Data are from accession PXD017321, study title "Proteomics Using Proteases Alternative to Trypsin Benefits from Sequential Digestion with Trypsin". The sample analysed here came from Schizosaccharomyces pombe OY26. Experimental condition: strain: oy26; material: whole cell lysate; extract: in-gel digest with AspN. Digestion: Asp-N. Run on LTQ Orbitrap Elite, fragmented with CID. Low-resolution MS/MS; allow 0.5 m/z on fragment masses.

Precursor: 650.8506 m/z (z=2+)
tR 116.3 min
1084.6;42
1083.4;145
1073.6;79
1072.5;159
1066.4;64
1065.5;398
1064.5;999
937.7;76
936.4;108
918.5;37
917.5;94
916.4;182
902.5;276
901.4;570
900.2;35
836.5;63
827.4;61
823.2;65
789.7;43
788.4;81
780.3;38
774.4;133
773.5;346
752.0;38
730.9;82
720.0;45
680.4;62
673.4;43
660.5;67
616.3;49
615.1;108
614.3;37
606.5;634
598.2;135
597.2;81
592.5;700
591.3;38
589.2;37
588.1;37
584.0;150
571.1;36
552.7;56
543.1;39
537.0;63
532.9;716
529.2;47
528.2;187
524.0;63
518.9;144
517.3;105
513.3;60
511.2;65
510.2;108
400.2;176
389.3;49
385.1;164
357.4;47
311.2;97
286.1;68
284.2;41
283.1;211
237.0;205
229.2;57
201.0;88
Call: DIGVKFLQYFA
Posterior probability: 99%
Chemical formula: C64H93N13O16
Calculated monoisotopic mass: 1299.6863 Da
Cleavages seen: 9 of 10
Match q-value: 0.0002
Species: Schizosaccharomyces pombe
Neutral mass: 1299.687 Da
Marked peaks:
1084.6;42 (none)
1083.4;145 (none)
1073.6;79 (y9 isotope)
1072.5;159 (y9)
1066.4;64 (none)
1065.5;398 (b9 isotope)
1064.5;999 (b9)
937.7;76 (none)
936.4;108 (none)
918.5;37 (none)
917.5;94 (y7 isotope)
916.4;182 (y7)
902.5;276 (b8 isotope)
901.4;570 (b8)
900.2;35 (none)
836.5;63 (none)
827.4;61 (none)
823.2;65 (none)
789.7;43 (none)
788.4;81 (y6)
780.3;38 (none)
774.4;133 (b7 isotope)
773.5;346 (b7)
752.0;38 (none)
730.9;82 (none)
720.0;45 (none)
680.4;62 (none)
673.4;43 (none)
660.5;67 (b6)
616.3;49 (none)
615.1;108 (none)
614.3;37 (none)
606.5;634 (b10^2)
598.2;135 (none)
597.2;81 (none)
592.5;700 (none)
591.3;38 (none)
589.2;37 (none)
588.1;37 (none)
584.0;150 (none)
571.1;36 (none)
552.7;56 (none)
543.1;39 (none)
537.0;63 (none)
532.9;716 (b9^2)
529.2;47 (y4 isotope)
528.2;187 (y4)
524.0;63 (none)
518.9;144 (none)
517.3;105 (none)
513.3;60 (b5)
511.2;65 (none)
510.2;108 (y4-18)
400.2;176 (y3)
389.3;49 (none)
385.1;164 (b4)
357.4;47 (none)
311.2;97 (none)
286.1;68 (b3)
284.2;41 (none)
283.1;211 (none)
237.0;205 (y2)
229.2;57 (b2)
201.0;88 (a2)